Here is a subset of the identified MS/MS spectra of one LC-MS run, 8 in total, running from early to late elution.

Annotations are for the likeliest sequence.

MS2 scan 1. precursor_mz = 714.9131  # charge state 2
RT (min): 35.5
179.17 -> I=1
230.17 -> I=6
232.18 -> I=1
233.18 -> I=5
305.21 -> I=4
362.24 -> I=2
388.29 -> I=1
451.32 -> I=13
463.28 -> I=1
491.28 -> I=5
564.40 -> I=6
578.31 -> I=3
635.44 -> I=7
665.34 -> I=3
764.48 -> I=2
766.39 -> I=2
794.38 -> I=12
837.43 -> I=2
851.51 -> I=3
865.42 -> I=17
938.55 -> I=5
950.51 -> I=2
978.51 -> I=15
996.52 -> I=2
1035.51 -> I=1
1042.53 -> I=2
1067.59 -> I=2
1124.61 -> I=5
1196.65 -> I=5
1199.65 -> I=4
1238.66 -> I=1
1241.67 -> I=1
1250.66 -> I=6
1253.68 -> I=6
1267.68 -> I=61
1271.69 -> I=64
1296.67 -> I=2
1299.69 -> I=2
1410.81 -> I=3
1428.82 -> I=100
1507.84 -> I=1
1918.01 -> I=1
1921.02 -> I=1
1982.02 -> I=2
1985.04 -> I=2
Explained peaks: 451.32 = y1 +K[TMTpro] | 564.40 = y2 +L | 635.44 = y3 +A | 764.48 = y4 +E | 851.51 = y5 +S | 938.55 = y6 +S | 1067.59 = y7 +E | 362.24 = b1 +[TMTpro]-G | 491.28 = b2 +E | 578.31 = b3 +S | 665.34 = b4 +S | 794.38 = b5 +E | 865.42 = b6 +A | 978.51 = b7 +L | 463.28 = a2 | 766.39 = a5 | 837.43 = a6 | 950.51 = a7 | 1428.82 = prec | 305.21 = cleaved tag
Peptide call: [TMTpro]-GESSEALK[TMTpro]
Reliability: secure
Theoretical neutral mass: 1427.8117 Da
Explained intensity: 52%
Bond coverage: 7 of 7

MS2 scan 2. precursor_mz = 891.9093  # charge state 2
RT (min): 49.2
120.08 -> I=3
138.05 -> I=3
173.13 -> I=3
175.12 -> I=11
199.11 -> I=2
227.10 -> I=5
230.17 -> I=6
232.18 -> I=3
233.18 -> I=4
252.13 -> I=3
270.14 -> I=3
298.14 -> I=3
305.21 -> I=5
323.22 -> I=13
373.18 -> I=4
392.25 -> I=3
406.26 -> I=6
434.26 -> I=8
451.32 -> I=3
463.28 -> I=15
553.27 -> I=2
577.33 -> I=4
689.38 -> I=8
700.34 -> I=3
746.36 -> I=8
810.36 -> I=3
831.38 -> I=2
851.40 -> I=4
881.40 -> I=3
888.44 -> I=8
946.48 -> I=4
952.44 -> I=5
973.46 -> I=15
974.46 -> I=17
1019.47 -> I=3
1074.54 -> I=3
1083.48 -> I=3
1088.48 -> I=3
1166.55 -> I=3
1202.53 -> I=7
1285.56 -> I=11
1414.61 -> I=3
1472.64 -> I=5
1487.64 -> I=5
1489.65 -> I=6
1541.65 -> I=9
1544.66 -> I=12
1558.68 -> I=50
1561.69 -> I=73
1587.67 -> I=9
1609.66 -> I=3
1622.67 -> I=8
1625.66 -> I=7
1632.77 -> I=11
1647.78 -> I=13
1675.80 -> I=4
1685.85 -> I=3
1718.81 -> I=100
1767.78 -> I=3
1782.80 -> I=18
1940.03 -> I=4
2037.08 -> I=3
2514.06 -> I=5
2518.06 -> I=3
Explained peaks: 175.12 = y1 +R | 553.27 = y4 +YTN | 700.34 = y5 +F | 831.38 = y6 +M | 973.46 = y8 +AA | 1088.48 = y9 +D | 1202.53 = y10 +N | 434.26 = b1 +[TMTpro]-E | 810.36 = b4 +M[Oxidation]ND | 881.40 = b5 +A | 952.44 = b6 +A | 1083.48 = b7 +M | 373.18 = y3-NH3 | 1285.56 = y11-CH4SO | 746.36 = b4-CH4SO | 888.44 = b6-CH4SO | 1019.47 = b7-CH4SO | 1166.55 = b8-CH4SO | 406.26 = a1 | 1782.80 = prec | 120.08 = imm F | 305.21 = cleaved tag | 974.46 = y8 isotope
Peptide call: [TMTpro]-EM[Oxidation]NDAAMFYTNR
Reliability: probable
Theoretical neutral mass: 1781.8037 Da
Explained intensity: 26%
Bond coverage: 9 of 11

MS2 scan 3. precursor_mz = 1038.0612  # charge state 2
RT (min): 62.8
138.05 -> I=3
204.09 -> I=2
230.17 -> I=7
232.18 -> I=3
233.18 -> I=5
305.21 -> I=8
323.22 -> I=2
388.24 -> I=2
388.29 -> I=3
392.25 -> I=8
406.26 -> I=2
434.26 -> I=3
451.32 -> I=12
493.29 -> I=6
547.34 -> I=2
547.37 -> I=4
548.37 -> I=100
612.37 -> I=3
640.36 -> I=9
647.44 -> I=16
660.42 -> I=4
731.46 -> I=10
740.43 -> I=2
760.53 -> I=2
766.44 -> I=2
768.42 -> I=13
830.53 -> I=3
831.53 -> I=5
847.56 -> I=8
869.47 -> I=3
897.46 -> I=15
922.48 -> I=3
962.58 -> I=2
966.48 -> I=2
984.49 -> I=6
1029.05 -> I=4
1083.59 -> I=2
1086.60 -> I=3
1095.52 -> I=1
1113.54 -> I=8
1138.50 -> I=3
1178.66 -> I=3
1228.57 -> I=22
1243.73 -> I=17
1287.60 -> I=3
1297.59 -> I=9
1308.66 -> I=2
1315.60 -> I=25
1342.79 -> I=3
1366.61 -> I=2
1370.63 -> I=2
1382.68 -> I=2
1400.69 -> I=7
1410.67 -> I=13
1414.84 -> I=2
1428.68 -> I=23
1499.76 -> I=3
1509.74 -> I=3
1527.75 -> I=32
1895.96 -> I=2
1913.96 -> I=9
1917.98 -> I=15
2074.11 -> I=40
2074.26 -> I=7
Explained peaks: 451.32 = y1 +K[TMTpro] | 548.37 = y2 +P | 647.44 = y3 +V | 760.53 = y4 +I | 847.56 = y5 +S | 962.58 = y6 +D | 1178.66 = y8 +SE | 392.25 = b1 +[TMTpro]-S | 493.29 = b2 +T | 640.36 = b3 +F | 768.42 = b4 +Q | 897.46 = b5 +E | 984.49 = b6 +S | 1113.54 = b7 +E | 1228.57 = b8 +D | 1315.60 = b9 +S | 1428.68 = b10 +I | 1527.75 = b11 +V | 830.53 = y5-NH3 | 966.48 = b6-H2O | 1095.52 = b7-H2O | 1297.59 = b9-H2O | 1410.67 = b10-H2O | 1509.74 = b11-H2O | 612.37 = a3 | 740.43 = a4 | 869.47 = a5 | 1287.60 = a9 | 1400.69 = a10 | 1499.76 = a11 | 1029.05 = prec-H2O++ | 305.21 = cleaved tag
Peptide call: [TMTpro]-STFQESEDSIVPK[TMTpro]
Reliability: secure
Theoretical neutral mass: 2074.1079 Da
Explained intensity: 69%
Bond coverage: 12 of 12

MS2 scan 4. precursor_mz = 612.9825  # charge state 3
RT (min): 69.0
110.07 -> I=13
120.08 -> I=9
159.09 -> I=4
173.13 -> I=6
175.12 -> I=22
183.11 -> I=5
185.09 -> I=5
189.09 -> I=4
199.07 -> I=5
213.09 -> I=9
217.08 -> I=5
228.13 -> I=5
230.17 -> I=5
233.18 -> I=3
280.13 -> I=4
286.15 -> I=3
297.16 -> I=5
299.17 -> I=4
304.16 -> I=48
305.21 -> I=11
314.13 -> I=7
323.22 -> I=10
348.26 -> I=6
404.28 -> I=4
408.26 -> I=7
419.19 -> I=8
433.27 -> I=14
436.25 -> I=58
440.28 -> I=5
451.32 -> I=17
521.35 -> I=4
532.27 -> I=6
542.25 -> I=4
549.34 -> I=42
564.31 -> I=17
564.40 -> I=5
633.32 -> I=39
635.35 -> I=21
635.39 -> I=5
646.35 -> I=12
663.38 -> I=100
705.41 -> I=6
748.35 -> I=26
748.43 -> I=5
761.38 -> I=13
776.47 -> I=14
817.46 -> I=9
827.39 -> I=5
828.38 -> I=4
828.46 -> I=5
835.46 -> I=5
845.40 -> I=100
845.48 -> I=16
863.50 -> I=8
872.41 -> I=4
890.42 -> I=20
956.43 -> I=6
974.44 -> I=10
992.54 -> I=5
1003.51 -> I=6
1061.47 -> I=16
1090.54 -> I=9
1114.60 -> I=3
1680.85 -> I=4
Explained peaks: 175.12 = y1 +R | 304.16 = y2 +E | 419.19 = y3 +D | 532.27 = y4 +I | 633.32 = y5 +T | 748.35 = y6 +D | 845.40 = y7 +P | 974.44 = y8 +E | 1061.47 = y9 +S | 436.25 = b1 +[TMTpro]-M | 549.34 = b2 +I | 663.38 = b3 +N | 776.47 = b4 +L | 863.50 = b5 +S | 992.54 = b6 +E | 286.15 = y2-H2O | 827.39 = y7-H2O | 828.38 = y7-NH3 | 956.43 = y8-H2O | 646.35 = b3-NH3 | 845.48 = b5-H2O | 408.26 = a1 | 521.35 = a2 | 635.39 = a3 | 185.09 = internal PD-CO | 189.09 = internal SE-CO | 199.07 = internal SE-H2O | 213.09 = internal PD | 217.08 = internal SE | 228.13 = internal IN | 314.13 = internal SEP | 542.25 = internal PDTID | 305.21 = cleaved tag
Peptide call: [TMTpro]-MINLSEPDTIDER
Reliability: secure
Theoretical neutral mass: 1835.9260 Da
Explained intensity: 72%
Bond coverage: 12 of 12

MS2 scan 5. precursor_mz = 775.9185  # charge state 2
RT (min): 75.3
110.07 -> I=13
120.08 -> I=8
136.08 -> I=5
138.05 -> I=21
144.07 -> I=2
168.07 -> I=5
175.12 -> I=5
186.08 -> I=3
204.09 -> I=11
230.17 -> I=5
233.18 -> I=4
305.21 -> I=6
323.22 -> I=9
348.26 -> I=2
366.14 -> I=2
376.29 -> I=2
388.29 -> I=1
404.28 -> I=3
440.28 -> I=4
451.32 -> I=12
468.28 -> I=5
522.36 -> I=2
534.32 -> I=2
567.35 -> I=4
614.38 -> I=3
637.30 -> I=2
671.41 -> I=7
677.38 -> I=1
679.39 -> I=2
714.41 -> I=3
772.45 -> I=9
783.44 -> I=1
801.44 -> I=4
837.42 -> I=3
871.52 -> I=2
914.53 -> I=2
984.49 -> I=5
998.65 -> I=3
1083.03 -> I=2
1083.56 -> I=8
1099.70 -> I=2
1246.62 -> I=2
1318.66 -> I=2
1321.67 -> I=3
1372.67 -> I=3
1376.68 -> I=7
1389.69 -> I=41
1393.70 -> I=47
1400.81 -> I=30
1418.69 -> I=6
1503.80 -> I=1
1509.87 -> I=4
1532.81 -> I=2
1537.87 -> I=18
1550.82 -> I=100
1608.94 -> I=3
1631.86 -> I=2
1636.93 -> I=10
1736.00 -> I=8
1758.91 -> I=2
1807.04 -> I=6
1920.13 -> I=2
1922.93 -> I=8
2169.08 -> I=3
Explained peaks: 175.12 = y1 +R | 637.30 = y5 | 837.42 = y7 +SI | 984.49 = y8 +F | 1083.56 = y9 +V | 468.28 = b1 +[TMTpro]-Y | 567.35 = b2 +V | 714.41 = b3 +F | 801.44 = b4 +S | 914.53 = b5 +I | 783.44 = b4-H2O | 440.28 = a1 | 1550.82 = prec | 120.08 = imm F | 136.08 = imm Y | 305.21 = cleaved tag
Peptide call: [TMTpro]-YVFSISNNFR
Reliability: probable
Theoretical neutral mass: 1549.8214 Da
Explained intensity: 32%
Bond coverage: 6 of 9

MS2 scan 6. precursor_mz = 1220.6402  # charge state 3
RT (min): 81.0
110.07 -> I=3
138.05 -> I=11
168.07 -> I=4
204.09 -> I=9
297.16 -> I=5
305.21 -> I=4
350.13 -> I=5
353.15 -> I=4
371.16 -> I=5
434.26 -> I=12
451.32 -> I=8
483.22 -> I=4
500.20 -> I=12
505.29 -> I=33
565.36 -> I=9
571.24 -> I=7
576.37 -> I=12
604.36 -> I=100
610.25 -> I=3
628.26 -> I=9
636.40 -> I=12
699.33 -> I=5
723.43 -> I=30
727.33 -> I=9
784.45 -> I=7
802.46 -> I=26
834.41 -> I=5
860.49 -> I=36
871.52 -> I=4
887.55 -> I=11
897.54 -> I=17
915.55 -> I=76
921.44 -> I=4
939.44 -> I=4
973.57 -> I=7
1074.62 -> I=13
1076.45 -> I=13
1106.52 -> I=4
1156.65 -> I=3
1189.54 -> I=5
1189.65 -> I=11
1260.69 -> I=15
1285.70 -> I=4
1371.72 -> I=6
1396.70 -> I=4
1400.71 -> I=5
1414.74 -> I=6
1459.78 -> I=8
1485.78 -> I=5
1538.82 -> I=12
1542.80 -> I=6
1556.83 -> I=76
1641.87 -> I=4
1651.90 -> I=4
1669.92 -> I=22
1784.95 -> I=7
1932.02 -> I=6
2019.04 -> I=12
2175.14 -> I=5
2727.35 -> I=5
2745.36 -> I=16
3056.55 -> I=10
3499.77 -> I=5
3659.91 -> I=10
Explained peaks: 451.32 = y1 +K[TMTpro] | 565.36 = y2 +N | 636.40 = y3 +A | 723.43 = y4 +S | 860.49 = y5 +H | 973.57 = y6 +L | 1074.62 = y7 +T | 1189.65 = y8 +D | 1260.69 = y9 +A | 1459.78 = y11 +AQ | 1556.83 = y12 +P | 1669.92 = y13 +L | 1784.95 = y14 +D | 1932.02 = y15 +F | 2019.04 = y16 +S | 2175.14 = y18 +GV | 2745.36 = y24 | 3056.55 = y27 +PTL | 434.26 = b1 +[TMTpro]-E | 505.29 = b2 +A | 604.36 = b3 +V | 802.46 = b5 +PT | 915.55 = b6 +L | 1156.65 = b9 +PGS | 1285.70 = b10 +E | 1414.74 = b11 +E | 1485.78 = b12 +A | 1542.80 = b13 +G | 1641.87 = b14 +V | 1371.72 = y10-NH3 | 1538.82 = y12-H2O | 1651.90 = y13-H2O | 2727.35 = y24-H2O | 784.45 = b5-H2O | 897.54 = b6-H2O | 576.37 = a3 | 887.55 = a6 | 3659.91 = prec | 297.16 = internal PAQ | 350.13 = internal SFD | 371.16 = internal PGSE | 483.22 = internal PAQAD | 500.20 = internal PGSEE | 571.24 = internal PGSEEA | 110.07 = imm H | 305.21 = cleaved tag
Peptide call: [TMTpro]-EAVPTLPGSEEAGVSFDLPAQADTLHSANK[TMTpro]
Reliability: secure
Theoretical neutral mass: 3658.8976 Da
Explained intensity: 87%
Bond coverage: 25 of 29

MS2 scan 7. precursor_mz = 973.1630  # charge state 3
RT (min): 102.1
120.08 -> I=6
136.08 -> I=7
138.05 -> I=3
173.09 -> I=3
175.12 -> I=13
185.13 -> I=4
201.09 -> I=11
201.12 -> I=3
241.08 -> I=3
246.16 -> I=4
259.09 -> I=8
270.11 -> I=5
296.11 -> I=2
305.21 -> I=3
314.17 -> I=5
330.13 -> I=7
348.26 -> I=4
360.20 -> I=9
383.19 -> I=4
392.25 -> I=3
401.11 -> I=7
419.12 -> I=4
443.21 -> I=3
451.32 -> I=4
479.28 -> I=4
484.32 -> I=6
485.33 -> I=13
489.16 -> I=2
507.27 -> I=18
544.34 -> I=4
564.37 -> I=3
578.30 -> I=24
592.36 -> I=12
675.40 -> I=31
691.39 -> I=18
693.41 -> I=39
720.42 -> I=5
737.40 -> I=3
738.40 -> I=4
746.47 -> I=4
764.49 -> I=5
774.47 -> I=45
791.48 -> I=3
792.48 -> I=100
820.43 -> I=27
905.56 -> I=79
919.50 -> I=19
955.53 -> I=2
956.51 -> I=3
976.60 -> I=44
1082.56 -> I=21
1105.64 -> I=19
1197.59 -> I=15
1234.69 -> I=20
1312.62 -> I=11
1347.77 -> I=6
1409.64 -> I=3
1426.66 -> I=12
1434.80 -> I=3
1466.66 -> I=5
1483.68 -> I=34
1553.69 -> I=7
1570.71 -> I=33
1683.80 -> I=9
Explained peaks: 175.12 = y1 +R | 246.16 = y2 +A | 360.20 = y3 +N | 507.27 = y4 +F | 578.30 = y5 +A | 691.39 = y6 +L | 820.43 = y7 +E | 919.50 = y8 +V | 1082.56 = y9 +Y | 1197.59 = y10 +D | 1312.62 = y11 +D | 1426.66 = y12 +N | 1483.68 = y13 +G | 1570.71 = y14 +S | 1683.80 = y15 +L | 392.25 = b1 +[TMTpro]-S | 479.28 = b2 +S | 592.36 = b3 +I | 693.41 = b4 +T | 792.48 = b5 +V | 905.56 = b6 +I | 976.60 = b7 +A | 1105.64 = b8 +E | 1234.69 = b9 +E | 1347.77 = b10 +L | 1434.80 = b11 +S | 1409.64 = y12-NH3 | 1466.66 = y13-NH3 | 1553.69 = y14-NH3 | 675.40 = b4-H2O | 774.47 = b5-H2O | 564.37 = a3 | 764.49 = a5 | 173.09 = internal AE-CO | 185.13 = internal IA | 201.09 = internal AE | 201.12 = internal SI | 241.08 = internal EE-H2O | 259.09 = internal EE | 314.17 = internal IAE | 330.13 = internal AEE | 443.21 = internal IAEE | 120.08 = imm F | 136.08 = imm Y | 305.21 = cleaved tag
Peptide call: [TMTpro]-SSITVIAEELSGNDDYVELAFNAR
Reliability: secure
Theoretical neutral mass: 2916.4677 Da
Explained intensity: 90%
Bond coverage: 23 of 23

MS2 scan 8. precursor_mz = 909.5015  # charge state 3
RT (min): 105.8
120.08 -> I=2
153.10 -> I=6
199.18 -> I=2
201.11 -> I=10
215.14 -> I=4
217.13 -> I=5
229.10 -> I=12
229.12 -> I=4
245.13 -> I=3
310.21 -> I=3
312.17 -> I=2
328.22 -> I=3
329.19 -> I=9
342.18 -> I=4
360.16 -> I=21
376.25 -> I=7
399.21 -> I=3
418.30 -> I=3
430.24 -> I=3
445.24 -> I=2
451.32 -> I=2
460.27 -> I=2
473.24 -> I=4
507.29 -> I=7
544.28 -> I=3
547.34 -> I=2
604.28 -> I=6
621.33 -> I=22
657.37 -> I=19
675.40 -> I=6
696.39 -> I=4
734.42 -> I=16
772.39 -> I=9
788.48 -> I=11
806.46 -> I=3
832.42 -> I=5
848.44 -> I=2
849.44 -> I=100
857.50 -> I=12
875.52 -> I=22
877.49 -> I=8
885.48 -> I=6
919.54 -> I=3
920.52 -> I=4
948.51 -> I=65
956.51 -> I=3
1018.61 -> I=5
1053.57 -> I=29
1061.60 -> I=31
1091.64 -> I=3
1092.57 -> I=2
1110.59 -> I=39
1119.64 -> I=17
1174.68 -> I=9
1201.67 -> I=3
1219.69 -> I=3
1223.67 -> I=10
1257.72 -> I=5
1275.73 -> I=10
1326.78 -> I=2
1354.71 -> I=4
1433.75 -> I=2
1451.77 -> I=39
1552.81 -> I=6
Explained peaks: 329.19 = y3 +PGR | 430.24 = y4 +T | 544.28 = y5 +N | 657.37 = y6 +L | 772.39 = y7 +D | 885.48 = y8 +L | 956.51 = y9 +A | 1053.57 = y10 +P | 1110.59 = y11 +G | 1223.67 = y12 +L | 1354.71 = y13 +M | 1451.77 = y14 +P | 1552.81 = y15 +T | 376.25 = b1 +[TMTpro]-A | 507.29 = b2 +M | 621.33 = b3 +N | 734.42 = b4 +L | 849.44 = b5 +D | 948.51 = b6 +V | 1061.60 = b7 +L | 1174.68 = b8 +L | 1275.73 = b9 +T | 312.17 = y3-NH3 | 1092.57 = y11-H2O | 1433.75 = y14-H2O | 832.42 = b5-NH3 | 1257.72 = b9-H2O | 920.52 = a6 | 201.11 = internal PM-CO | 215.14 = internal LT | 229.10 = internal PM | 229.12 = internal LD | 328.22 = internal LLT | 342.18 = internal PML | 399.21 = internal PMLG
Peptide call: [TMTpro]-AMNLDVLLTPMLGPALDLNTPGR
Reliability: secure
Theoretical neutral mass: 2725.4831 Da
Explained intensity: 75%
Bond coverage: 20 of 22

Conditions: In terms of species, the sample is from Rattus norvegicus. Conditions of this sample: material: hippocampus; time: aged (70 weeks old at start); tmt mix: ethanol gavage and water gavage rats; fraction: 19. Digestion was done with trypsin. The peptides were measured on Q Exactive HF.